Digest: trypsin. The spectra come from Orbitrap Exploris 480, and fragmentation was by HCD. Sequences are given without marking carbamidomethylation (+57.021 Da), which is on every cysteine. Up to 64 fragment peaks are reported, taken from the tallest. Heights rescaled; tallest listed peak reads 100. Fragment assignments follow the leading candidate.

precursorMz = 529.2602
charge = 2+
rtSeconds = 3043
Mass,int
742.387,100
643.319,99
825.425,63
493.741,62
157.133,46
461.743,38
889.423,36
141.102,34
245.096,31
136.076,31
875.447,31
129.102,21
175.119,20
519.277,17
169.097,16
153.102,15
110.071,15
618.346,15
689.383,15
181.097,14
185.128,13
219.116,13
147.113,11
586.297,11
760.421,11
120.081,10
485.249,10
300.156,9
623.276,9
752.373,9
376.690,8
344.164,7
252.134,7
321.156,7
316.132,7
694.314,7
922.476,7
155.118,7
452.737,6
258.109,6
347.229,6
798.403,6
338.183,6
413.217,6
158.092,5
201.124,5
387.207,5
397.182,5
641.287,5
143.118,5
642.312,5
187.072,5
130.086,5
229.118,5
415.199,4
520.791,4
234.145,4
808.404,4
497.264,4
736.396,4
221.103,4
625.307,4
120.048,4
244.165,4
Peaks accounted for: y1 +R = 175.119; y2 +Y = 338.183; y3 +F = 485.249; y4 +T = 586.297; y5 +G = 643.319; y6 +V = 742.387; y7 +M[Oxidation] = 889.423; y8²⁺ +P = 493.741; b2 +AP = 169.097; b3 +M[Oxidation] = 316.132; b4 +V = 415.199; y1-NH3 = 158.092; y2-NH3 = 321.156; y5-H2O = 625.307; y7-CH4SO = 825.425; y8-CH4SO = 922.476; y8-CH4SO²⁺ = 461.743; b3-CH4SO = 252.134; a2 = 141.102; a4 = 387.207; parent-CH4SO²⁺ = 497.264; PM[Oxidation] internal = 245.096; PM[Oxidation]V internal = 344.164; imm F = 120.081; imm Y = 136.076
Hits:
1. APM[Oxidation]VGTFYR, 0.99
Elemental formula: C48H72N12O13S
Calculated monoisotopic mass: 1056.5063 Da
Mass error: -0.4 ppm
Share of listed intensity explained: 62%
Bond coverage: 8 of 8
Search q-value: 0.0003
Precursor neutral mass: 1056.506 Da
Residues the ladder does not order: none